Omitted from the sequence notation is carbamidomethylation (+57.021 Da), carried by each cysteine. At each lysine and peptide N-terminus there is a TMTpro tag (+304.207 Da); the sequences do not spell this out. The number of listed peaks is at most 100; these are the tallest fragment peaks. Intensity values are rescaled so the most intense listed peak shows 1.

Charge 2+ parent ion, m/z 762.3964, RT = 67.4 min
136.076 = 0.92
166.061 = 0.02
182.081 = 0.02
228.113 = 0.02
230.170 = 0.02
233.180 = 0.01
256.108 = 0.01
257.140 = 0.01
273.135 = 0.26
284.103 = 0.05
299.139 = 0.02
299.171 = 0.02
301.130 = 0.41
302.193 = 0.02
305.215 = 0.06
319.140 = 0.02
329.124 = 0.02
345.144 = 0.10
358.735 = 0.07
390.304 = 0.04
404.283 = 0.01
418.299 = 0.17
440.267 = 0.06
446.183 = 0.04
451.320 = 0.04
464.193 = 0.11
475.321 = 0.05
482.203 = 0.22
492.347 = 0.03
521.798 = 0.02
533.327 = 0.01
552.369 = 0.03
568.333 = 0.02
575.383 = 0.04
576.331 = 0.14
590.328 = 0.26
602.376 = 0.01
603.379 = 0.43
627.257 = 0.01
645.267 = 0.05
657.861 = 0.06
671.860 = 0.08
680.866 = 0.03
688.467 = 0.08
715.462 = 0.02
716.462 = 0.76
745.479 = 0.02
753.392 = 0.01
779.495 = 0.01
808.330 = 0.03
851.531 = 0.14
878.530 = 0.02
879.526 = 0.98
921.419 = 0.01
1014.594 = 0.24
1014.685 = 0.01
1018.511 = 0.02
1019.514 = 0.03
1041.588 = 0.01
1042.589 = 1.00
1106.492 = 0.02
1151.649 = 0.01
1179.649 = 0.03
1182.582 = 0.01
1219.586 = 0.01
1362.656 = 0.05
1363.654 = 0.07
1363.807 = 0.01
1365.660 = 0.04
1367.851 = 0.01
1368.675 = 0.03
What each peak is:
mz,ion
136.076,immonium Y
182.081,y_1
273.135,internal YH-CO
299.171,internal GQL
301.130,internal YH
305.215,intact tag
345.144,y_2
390.304,a_1
418.299,b_1
464.193,y_3-H2O
475.321,b_2
482.203,y_3
575.383,a_3
590.328,b_7++
603.379,b_3
627.257,y_4-H2O
645.267,y_4
671.860,b_8++
688.467,a_4
716.462,b_4
753.392,parent-H2O++
808.330,y_5
851.531,a_5
879.526,b_5
921.419,y_6
1014.594,a_6
1042.589,b_6
1106.492,y_8
1151.649,a_7
1179.649,b_7
Likeliest peptide: IGQLYYHYY
Match confidence: 0.99
Other possibilities: none found
Chemical formula: C69[13C]7H103N13[15N]2O18 | Theoretical neutral mass: 1522.7781 Da | Precursor mass error: +0.1 ppm | Matched intensity: 85% | Bonds covered: 8 of 8 | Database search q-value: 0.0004 | Protein match: Protein SCAI (Scai, Q8C8N2) | Species: Mus musculus | Measured neutral mass: 1522.778 Da | Peptide ends: one end was not made by the enzyme

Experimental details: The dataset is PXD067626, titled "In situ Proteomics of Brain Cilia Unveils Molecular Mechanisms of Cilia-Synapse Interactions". The origin of the sample is Mus musculus. Digest: trypsin. Fragment ions were generated by HCD.